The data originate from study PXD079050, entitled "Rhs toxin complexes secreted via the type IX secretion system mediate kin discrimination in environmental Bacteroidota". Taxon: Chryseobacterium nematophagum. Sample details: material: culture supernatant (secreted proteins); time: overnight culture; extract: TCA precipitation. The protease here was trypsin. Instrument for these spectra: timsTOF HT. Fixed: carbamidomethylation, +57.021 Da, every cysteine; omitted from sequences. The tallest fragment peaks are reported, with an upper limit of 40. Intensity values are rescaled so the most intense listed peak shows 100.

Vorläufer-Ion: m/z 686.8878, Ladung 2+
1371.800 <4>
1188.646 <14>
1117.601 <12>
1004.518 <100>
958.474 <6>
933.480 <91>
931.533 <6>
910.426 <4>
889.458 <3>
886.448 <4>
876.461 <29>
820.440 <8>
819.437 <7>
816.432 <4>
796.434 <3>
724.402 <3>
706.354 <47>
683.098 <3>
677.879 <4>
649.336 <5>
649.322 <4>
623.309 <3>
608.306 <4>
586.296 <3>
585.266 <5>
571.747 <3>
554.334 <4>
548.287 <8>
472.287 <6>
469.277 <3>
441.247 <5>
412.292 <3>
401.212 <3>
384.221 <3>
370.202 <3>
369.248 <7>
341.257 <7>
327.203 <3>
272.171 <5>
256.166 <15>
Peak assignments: b3 at 256.166, y2 at 272.171, a4 at 341.257, b4 at 369.248, y3 at 401.212, y4 at 548.287, b7 at 554.334, y5 at 649.336, precursor-H2O++ at 677.879, y6 at 706.354, y7 at 819.437, y7 isotope at 820.440, y8 at 876.461, y9 at 933.480, y10 at 1004.518, y11 at 1117.601, y12 at 1188.646
Likeliest peptide: AIAIAGGLGTFEPR
Conf.: 0.99
Chemical formula: C62H101N17O18
Calculated mass: 1371.7510 Da
Mass error: +7.3 ppm
Matched intensity: 81%
Backbone bonds with an ion: 11 of 13
Precursor neutral mass: 1371.761 Da
Order not shown by the fragments: A1-I2, P13-R14